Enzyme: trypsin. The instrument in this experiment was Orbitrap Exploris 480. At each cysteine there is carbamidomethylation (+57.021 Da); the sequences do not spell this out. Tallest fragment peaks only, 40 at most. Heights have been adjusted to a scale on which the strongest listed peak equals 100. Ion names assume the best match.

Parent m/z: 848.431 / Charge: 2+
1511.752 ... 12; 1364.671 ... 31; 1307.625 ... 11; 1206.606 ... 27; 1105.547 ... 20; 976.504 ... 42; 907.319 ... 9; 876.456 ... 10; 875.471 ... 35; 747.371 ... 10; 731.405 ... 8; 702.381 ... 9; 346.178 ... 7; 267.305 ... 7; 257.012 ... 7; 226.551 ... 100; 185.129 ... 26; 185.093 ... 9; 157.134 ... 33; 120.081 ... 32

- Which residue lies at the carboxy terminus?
  Arginine [R].

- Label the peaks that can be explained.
  731.405 [y6]; 875.471 [y8]; 976.504 [y9]; 1105.547 [y10]; 1206.606 [y11]; 1307.625 [y12]; 1364.671 [y13]; 1511.752 [y14]; 185.129 [b2]; 747.371 [y14-18(2+)]; 157.134 [a2]; 120.081 [immonium F]

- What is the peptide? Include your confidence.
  {"AIFGTTETGSLLNSER": 0.99}

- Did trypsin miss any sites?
  No site was missed.